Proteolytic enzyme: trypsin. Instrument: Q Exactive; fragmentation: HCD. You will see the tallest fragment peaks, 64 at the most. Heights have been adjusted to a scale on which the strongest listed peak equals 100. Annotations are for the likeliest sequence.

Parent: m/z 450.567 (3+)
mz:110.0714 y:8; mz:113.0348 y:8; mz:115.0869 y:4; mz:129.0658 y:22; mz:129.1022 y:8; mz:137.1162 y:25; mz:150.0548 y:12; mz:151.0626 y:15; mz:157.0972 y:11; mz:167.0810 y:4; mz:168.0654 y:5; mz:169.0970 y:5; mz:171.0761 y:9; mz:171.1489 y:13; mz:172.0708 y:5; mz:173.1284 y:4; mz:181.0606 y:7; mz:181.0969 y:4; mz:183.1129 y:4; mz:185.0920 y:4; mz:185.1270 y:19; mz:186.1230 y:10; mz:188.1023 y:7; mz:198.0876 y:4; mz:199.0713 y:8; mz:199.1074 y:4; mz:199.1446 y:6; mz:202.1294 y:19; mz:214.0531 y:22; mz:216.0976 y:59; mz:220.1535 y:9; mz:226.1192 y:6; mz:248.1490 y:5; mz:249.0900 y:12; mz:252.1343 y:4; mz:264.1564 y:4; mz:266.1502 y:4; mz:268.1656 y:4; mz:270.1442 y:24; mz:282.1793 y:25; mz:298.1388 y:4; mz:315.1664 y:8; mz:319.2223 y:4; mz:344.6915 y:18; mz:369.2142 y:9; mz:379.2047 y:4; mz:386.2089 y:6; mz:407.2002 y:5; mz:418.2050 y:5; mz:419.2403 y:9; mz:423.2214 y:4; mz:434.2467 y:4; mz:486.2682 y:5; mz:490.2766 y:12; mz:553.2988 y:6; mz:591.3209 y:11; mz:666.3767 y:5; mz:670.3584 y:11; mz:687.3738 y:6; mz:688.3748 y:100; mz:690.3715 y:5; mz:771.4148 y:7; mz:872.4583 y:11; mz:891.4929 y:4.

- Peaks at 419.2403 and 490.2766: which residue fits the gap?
  It works out to 71.0363, which fits alanine (A) (residue mass 71.0371).

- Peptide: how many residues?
  12 residues.

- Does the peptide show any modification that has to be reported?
  Yes, the peptide has oxidation on M6 and a heavy SILAC label on R12.

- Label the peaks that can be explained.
  y6 688.3748; b2 216.0976; y2 282.1793; int PTA 270.1442; y1 185.1270; y6^2+ 344.6915; int VV-CO 171.1489; int TM[Oxidation] 249.0900; y4 490.2766; y5 591.3209; y6-H2O 670.3584; y8-CH4SO 872.4583; y3 419.2403; b2-NH3 199.0713; immonium H 110.0714; b3 315.1664; y7-CH4SO 771.4148; a2 188.1023; int VV 199.1446; y7-CH4SO^2+ 386.2089; y7^2+ 418.2050; int PTAH 407.2002; int PT-H2O 181.0969; b3-NH3 298.1388; int PT 199.1074; b2-H2O 198.0876; int PTA-H2O 252.1343

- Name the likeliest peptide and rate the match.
  TNVVTM[Oxidation]PTAHPR[Label:13C(6)15N(4)]
Conf.: confident

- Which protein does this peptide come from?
  Treacle protein (TCOF1, Q13428), residues 1019 to 1030.

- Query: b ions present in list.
  b2 and b3.

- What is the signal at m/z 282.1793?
  The ion observed at m/z 282.1793 is y2. It represents the last 2 residues (PR), charge 1+.